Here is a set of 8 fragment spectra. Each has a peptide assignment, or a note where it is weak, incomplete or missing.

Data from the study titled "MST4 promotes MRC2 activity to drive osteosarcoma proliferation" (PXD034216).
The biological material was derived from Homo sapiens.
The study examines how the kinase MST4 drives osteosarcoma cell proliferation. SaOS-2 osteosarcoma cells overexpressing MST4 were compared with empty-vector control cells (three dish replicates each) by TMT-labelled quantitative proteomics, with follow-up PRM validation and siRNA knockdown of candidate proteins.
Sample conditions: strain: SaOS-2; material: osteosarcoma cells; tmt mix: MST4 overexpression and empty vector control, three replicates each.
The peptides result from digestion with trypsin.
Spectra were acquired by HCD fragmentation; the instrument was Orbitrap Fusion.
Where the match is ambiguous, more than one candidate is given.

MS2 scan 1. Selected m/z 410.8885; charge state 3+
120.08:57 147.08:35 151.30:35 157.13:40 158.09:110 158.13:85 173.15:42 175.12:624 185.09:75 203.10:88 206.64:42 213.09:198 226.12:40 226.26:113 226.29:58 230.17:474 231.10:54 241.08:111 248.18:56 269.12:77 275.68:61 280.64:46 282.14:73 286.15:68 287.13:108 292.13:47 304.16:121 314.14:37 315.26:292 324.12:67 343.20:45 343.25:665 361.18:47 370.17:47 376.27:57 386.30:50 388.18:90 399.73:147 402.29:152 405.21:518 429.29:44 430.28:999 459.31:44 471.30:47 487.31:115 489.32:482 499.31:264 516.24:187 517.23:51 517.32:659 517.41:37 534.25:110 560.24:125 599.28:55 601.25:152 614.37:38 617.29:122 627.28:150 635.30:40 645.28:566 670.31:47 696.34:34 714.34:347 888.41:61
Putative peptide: (tmt)-ISSPT(-h2o)ETER 90%
Monoisotopic mass: 1229.6455 Da | From protein: Protein S100-A11 (S100A11, P31949) | Order taken from the database: none
Peak annotations:
120.08 57 unassigned
147.08 35 unassigned
151.30 35 unassigned
157.13 40 unassigned
158.09 110 y_1-NH3
158.13 85 unassigned
173.15 42 unassigned
175.12 624 y_1
185.09 75 SP internal
203.10 88 ET-CO internal
206.64 42 unassigned
213.09 198 T(-h2o)E internal
226.12 40 unassigned
226.26 113 unassigned
226.29 58 unassigned
230.17 474 whole tag
231.10 54 ET internal
241.08 111 unassigned
248.18 56 unassigned
269.12 77 unassigned
275.68 61 unassigned
280.64 46 unassigned
282.14 73 unassigned
286.15 68 y_2-H2O
287.13 108 y_2-NH3
292.13 47 unassigned
304.16 121 y_2
314.14 37 unassigned
315.26 292 a_1
324.12 67 unassigned
343.20 45 unassigned
343.25 665 b_1
361.18 47 unassigned
370.17 47 unassigned
376.27 57 unassigned
386.30 50 unassigned
388.18 90 y_3-NH3
399.73 147 unassigned
402.29 152 a_2
405.21 518 y_3
429.29 44 unassigned
430.28 999 b_2
459.31 44 unassigned
471.30 47 unassigned
487.31 115 unassigned
489.32 482 a_3
499.31 264 b_3-H2O
516.24 187 y_4-H2O
517.23 51 y_4-NH3
517.32 659 b_3
517.41 37 unassigned
534.25 110 y_4
560.24 125 unassigned
599.28 55 y_5-H2O
601.25 152 unassigned
614.37 38 b_4
617.29 122 y_5
627.28 150 unassigned
635.30 40 unassigned
645.28 566 unassigned
670.31 47 unassigned
696.34 34 unassigned
714.34 347 y_6
888.41 61 y_8

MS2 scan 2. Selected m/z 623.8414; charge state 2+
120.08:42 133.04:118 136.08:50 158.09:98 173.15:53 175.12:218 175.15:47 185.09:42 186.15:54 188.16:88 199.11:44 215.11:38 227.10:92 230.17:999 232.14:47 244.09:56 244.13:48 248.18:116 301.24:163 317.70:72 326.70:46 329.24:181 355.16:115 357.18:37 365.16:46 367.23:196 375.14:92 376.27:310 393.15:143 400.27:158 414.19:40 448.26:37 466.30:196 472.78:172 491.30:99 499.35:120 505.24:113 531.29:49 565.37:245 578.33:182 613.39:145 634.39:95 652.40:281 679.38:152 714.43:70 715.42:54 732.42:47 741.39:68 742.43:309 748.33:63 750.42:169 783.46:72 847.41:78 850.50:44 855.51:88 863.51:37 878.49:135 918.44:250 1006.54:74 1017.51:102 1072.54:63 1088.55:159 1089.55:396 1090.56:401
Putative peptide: (tmt)-VAVNELC(cam)GR 99%
Monoisotopic mass: 1245.6702 Da | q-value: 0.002 | From protein: Zyxin (ZYX, Q15942) | Order taken from the database: none
Peak annotations:
120.08 42 unassigned
133.04 118 immonium C(cam)
136.08 50 unassigned
158.09 98 y_1-NH3
173.15 53 unassigned
175.12 218 y_1
175.15 47 unassigned
185.09 42 unassigned
186.15 54 unassigned
188.16 88 unassigned
199.11 44 unassigned
215.11 38 y_2-NH3
227.10 92 unassigned
230.17 999 whole tag
232.14 47 y_2
244.09 56 unassigned
244.13 48 unassigned
248.18 116 unassigned
301.24 163 a_1
317.70 72 unassigned
326.70 46 unassigned
329.24 181 b_1
355.16 115 unassigned
357.18 37 NEL internal
365.16 46 unassigned
367.23 196 unassigned
375.14 92 y_3-NH3
376.27 310 unassigned
393.15 143 unassigned
400.27 158 b_2
414.19 40 unassigned
448.26 37 unassigned
466.30 196 unassigned
472.78 172 unassigned
491.30 99 unassigned
499.35 120 b_3
505.24 113 unassigned
531.29 49 unassigned
565.37 245 unassigned
578.33 182 unassigned
613.39 145 b_4
634.39 95 unassigned
652.40 281 unassigned
679.38 152 unassigned
714.43 70 a_5
715.42 54 unassigned
732.42 47 unassigned
741.39 68 unassigned
742.43 309 b_5
748.33 63 y_6
750.42 169 unassigned
783.46 72 unassigned
847.41 78 y_7
850.50 44 unassigned
855.51 88 b_6
863.51 37 unassigned
878.49 135 unassigned
918.44 250 y_8
1006.54 74 unassigned
1017.51 102 unassigned
1072.54 63 unassigned
1088.55 159 unassigned
1089.55 396 unassigned
1090.56 401 unassigned

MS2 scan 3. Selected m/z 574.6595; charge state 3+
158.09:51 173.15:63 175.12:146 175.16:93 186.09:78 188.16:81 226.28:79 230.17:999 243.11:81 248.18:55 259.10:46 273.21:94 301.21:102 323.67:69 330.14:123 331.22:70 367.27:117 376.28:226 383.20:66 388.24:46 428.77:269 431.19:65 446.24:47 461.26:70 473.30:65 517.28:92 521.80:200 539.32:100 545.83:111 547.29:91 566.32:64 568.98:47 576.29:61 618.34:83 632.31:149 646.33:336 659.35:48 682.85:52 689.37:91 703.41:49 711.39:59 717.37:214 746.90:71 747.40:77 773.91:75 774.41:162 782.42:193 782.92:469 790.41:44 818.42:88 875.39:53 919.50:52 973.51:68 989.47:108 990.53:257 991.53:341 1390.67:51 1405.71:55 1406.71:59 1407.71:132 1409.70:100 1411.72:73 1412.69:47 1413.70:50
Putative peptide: (tmt)-ASEN(deam)NENK(tmt)K(tmt) 85%
Monoisotopic mass: 1720.9564 Da | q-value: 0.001 | From protein: Protein PRRC2C (PRRC2C, Q9Y520) | Order taken from the database: N5-E6
Peak annotations:
158.09 51 unassigned
173.15 63 unassigned
175.12 146 unassigned
175.16 93 unassigned
186.09 78 unassigned
188.16 81 unassigned
226.28 79 unassigned
230.17 999 whole tag
243.11 81 unassigned
248.18 55 unassigned
259.10 46 unassigned
273.21 94 a_1
301.21 102 b_1
323.67 69 unassigned
330.14 123 unassigned
331.22 70 unassigned
367.27 117 y_2++
376.28 226 y_1
383.20 66 unassigned
388.24 46 b_2
428.77 269 unassigned
431.19 65 unassigned
446.24 47 unassigned
461.26 70 unassigned
473.30 65 unassigned
517.28 92 b_3
521.80 200 unassigned
539.32 100 unassigned
545.83 111 y_5++
547.29 91 unassigned
566.32 64 unassigned
568.98 47 p-NH3+++
576.29 61 unassigned
618.34 83 unassigned
632.31 149 b_4
646.33 336 unassigned
659.35 48 y_7-NH3++
682.85 52 unassigned
689.37 91 unassigned
703.41 49 unassigned
711.39 59 y_8++
717.37 214 unassigned
746.90 71 unassigned
747.40 77 unassigned
773.91 75 unassigned
774.41 162 unassigned
782.42 193 unassigned
782.92 469 unassigned
790.41 44 unassigned
818.42 88 unassigned
875.39 53 b_6
919.50 52 unassigned
973.51 68 unassigned
989.47 108 unassigned
990.53 257 unassigned
991.53 341 unassigned
1390.67 51 unassigned
1405.71 55 unassigned
1406.71 59 unassigned
1407.71 132 unassigned
1409.70 100 unassigned
1411.72 73 unassigned
1412.69 47 unassigned
1413.70 50 unassigned

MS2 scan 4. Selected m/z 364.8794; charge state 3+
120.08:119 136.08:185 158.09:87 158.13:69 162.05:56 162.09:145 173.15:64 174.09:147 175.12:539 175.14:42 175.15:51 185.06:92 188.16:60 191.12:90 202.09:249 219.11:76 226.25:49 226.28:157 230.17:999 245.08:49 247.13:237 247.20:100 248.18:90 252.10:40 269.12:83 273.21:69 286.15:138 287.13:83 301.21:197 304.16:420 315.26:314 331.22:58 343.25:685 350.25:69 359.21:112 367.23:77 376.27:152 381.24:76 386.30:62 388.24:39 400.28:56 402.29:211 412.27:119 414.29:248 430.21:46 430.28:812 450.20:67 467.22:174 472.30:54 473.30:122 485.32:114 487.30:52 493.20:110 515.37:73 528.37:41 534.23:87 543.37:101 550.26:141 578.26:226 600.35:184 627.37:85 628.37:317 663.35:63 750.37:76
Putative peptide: (tmt)-LSLT(-h2o)YER 90%
Monoisotopic mass: 1091.6178 Da | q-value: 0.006 | From protein: V-type proton ATPase subunit S1 (ATP6AP1, Q15904) | Order taken from the database: none
Peak annotations:
120.08 119 unassigned
136.08 185 immonium Y
158.09 87 y_1-NH3
158.13 69 unassigned
162.05 56 unassigned
162.09 145 unassigned
173.15 64 unassigned
174.09 147 unassigned
175.12 539 y_1
175.14 42 unassigned
175.15 51 unassigned
185.06 92 unassigned
188.16 60 unassigned
191.12 90 unassigned
202.09 249 unassigned
219.11 76 unassigned
226.25 49 unassigned
226.28 157 unassigned
230.17 999 whole tag
245.08 49 unassigned
247.13 237 unassigned
247.20 100 unassigned
248.18 90 unassigned
252.10 40 unassigned
269.12 83 unassigned
273.21 69 unassigned
286.15 138 y_2-H2O
287.13 83 y_2-NH3
301.21 197 unassigned
304.16 420 y_2
315.26 314 a_1
331.22 58 unassigned
343.25 685 b_1
350.25 69 unassigned
359.21 112 unassigned
367.23 77 unassigned
376.27 152 unassigned
381.24 76 unassigned
386.30 62 unassigned
388.24 39 unassigned
400.28 56 unassigned
402.29 211 a_2
412.27 119 b_2-H2O
414.29 248 unassigned
430.21 46 unassigned
430.28 812 b_2
450.20 67 y_3-NH3
467.22 174 y_3
472.30 54 unassigned
473.30 122 unassigned
485.32 114 unassigned
487.30 52 unassigned
493.20 110 unassigned
515.37 73 a_3
528.37 41 unassigned
534.23 87 unassigned
543.37 101 b_3
550.26 141 y_4
578.26 226 unassigned
600.35 184 unassigned
627.37 85 unassigned
628.37 317 unassigned
663.35 63 y_5
750.37 76 y_6

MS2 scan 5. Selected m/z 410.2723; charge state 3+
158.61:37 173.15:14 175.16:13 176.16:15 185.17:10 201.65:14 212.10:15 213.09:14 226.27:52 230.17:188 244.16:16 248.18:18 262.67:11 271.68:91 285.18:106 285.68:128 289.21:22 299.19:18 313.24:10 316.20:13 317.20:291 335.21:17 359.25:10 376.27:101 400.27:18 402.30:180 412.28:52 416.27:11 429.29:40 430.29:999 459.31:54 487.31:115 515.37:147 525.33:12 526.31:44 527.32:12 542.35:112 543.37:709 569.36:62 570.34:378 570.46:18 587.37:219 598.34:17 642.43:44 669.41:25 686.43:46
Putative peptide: (tmt)-SLLVQT(-h2o)K(tmt) 90%
Monoisotopic mass: 1227.7957 Da | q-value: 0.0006 | From protein: Large ribosomal subunit protein uL3 (RPL3, P39023) | Order taken from the database: none
Peak annotations:
158.61 37 unassigned
173.15 14 unassigned
175.16 13 unassigned
176.16 15 unassigned
185.17 10 unassigned
201.65 14 unassigned
212.10 15 QT(-h2o) internal
213.09 14 unassigned
226.27 52 unassigned
230.17 188 whole tag
244.16 16 unassigned
248.18 18 unassigned
262.67 11 unassigned
271.68 91 unassigned
285.18 106 y_3-H2O++
285.68 128 y_3-NH3++
289.21 22 a_1
299.19 18 unassigned
313.24 10 unassigned
316.20 13 unassigned
317.20 291 b_1
335.21 17 y_4-NH3++
359.25 10 y_1-NH3
376.27 101 y_1
400.27 18 unassigned
402.30 180 a_2
412.28 52 b_2-H2O
416.27 11 unassigned
429.29 40 unassigned
430.29 999 b_2
459.31 54 y_2
487.31 115 unassigned
515.37 147 a_3
525.33 12 unassigned
526.31 44 unassigned
527.32 12 unassigned
542.35 112 unassigned
543.37 709 b_3
569.36 62 y_3-H2O
570.34 378 y_3-NH3
570.46 18 unassigned
587.37 219 y_3
598.34 17 unassigned
642.43 44 b_4
669.41 25 y_4-NH3
686.43 46 y_4

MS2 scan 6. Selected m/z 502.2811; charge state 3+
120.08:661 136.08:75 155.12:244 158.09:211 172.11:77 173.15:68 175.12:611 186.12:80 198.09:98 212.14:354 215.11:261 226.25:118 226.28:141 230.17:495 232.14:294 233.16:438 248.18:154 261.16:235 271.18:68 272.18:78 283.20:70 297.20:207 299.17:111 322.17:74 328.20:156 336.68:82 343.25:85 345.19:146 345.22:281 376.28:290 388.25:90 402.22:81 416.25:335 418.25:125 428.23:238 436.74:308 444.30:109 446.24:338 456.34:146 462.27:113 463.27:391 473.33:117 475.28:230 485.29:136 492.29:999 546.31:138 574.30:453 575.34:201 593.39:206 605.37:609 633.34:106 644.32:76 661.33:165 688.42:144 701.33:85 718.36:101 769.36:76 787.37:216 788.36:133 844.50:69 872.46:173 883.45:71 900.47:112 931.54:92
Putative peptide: no confident match

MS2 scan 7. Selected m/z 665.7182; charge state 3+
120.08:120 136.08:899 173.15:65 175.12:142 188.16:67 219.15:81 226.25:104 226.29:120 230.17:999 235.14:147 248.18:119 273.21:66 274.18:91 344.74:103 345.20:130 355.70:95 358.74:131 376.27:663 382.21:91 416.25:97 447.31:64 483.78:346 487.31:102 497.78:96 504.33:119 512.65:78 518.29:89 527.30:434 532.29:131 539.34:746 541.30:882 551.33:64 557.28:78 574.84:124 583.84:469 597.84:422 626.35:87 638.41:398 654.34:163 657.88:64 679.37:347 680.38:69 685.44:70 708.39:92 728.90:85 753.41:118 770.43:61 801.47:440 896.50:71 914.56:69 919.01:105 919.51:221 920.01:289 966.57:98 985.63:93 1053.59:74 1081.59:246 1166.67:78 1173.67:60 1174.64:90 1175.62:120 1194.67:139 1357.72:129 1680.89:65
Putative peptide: (tmt)-K(tmt)ESYS(fo)IYVYK(tmt) 50% or (tmt)-K(tmt)ES(fo)YSIYVYK(tmt) 40%
These differ only in where the modification sits.
Peak annotations under the best match:
120.08 120 unassigned
136.08 899 immonium Y
173.15 65 unassigned
175.12 142 unassigned
188.16 67 unassigned
219.15 81 unassigned
226.25 104 unassigned
226.29 120 unassigned
230.17 999 whole tag
235.14 147 unassigned
248.18 119 unassigned
273.21 66 unassigned
274.18 91 unassigned
344.74 103 unassigned
345.20 130 unassigned
355.70 95 unassigned
358.74 131 b_2++
376.27 663 y_1
382.21 91 unassigned
416.25 97 unassigned
447.31 64 unassigned
483.78 346 b_4++
487.31 102 unassigned
497.78 96 unassigned
504.33 119 unassigned
512.65 78 unassigned
518.29 89 unassigned
527.30 434 unassigned
532.29 131 b_5-H2O++
539.34 746 y_2
541.30 882 b_5++
551.33 64 unassigned
557.28 78 unassigned
574.84 124 unassigned
583.84 469 unassigned
597.84 422 b_6++
626.35 87 unassigned
638.41 398 y_3
654.34 163 unassigned
657.88 64 unassigned
679.37 347 b_7++
680.38 69 unassigned
685.44 70 unassigned
708.39 92 unassigned
728.90 85 b_8++
753.41 118 unassigned
770.43 61 unassigned
801.47 440 y_4
896.50 71 unassigned
914.56 69 y_5
919.01 105 unassigned
919.51 221 unassigned
920.01 289 unassigned
966.57 98 b_4
985.63 93 unassigned
1053.59 74 a_5
1081.59 246 b_5
1166.67 78 a_6
1173.67 60 unassigned
1174.64 90 y_7-H2O
1175.62 120 y_7-NH3
1194.67 139 b_6
1357.72 129 unassigned
1680.89 65 unassigned

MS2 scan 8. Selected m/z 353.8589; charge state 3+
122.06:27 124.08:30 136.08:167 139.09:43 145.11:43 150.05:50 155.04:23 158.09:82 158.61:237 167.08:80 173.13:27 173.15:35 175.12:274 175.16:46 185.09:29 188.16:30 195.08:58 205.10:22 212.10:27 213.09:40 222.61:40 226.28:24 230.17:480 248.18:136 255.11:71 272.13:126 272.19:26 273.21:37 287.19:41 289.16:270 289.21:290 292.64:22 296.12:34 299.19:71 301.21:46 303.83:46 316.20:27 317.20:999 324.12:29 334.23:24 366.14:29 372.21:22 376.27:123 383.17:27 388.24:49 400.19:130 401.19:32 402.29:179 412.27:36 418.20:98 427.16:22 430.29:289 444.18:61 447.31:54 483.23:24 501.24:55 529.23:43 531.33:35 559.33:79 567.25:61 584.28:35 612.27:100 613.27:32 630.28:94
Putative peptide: (tmt)-SLET(-h2o)ENR 60% or (tmt)-SLETE(-h2o)NR 30%
These differ only in where the modification sits.
From protein: Keratin, type I cytoskeletal 18 (KRT18, P05783)
Peak annotations under the best match:
122.06 27 unassigned
124.08 30 unassigned
136.08 167 unassigned
139.09 43 unassigned
145.11 43 unassigned
150.05 50 unassigned
155.04 23 unassigned
158.09 82 y_1-NH3
158.61 237 unassigned
167.08 80 unassigned
173.13 27 unassigned
173.15 35 unassigned
175.12 274 y_1
175.16 46 unassigned
185.09 29 ET(-h2o)-CO internal
188.16 30 unassigned
195.08 58 ET(-h2o)-H2O internal
205.10 22 unassigned
212.10 27 unassigned
213.09 40 ET(-h2o) internal
222.61 40 unassigned
226.28 24 unassigned
230.17 480 whole tag
248.18 136 unassigned
255.11 71 unassigned
272.13 126 y_2-NH3
272.19 26 unassigned
273.21 37 unassigned
287.19 41 unassigned
289.16 270 y_2
289.21 290 a_1
292.64 22 unassigned
296.12 34 unassigned
299.19 71 unassigned
301.21 46 unassigned
303.83 46 unassigned
316.20 27 unassigned
317.20 999 b_1
324.12 29 unassigned
334.23 24 unassigned
366.14 29 unassigned
372.21 22 unassigned
376.27 123 unassigned
383.17 27 unassigned
388.24 49 unassigned
400.19 130 y_3-H2O
401.19 32 unassigned
402.29 179 a_2
412.27 36 b_2-H2O
418.20 98 y_3
427.16 22 unassigned
430.29 289 b_2
444.18 61 unassigned
447.31 54 unassigned
483.23 24 y_4-H2O
501.24 55 y_4
529.23 43 unassigned
531.33 35 a_3
559.33 79 b_3
567.25 61 unassigned
584.28 35 unassigned
612.27 100 y_5-H2O
613.27 32 unassigned
630.28 94 y_5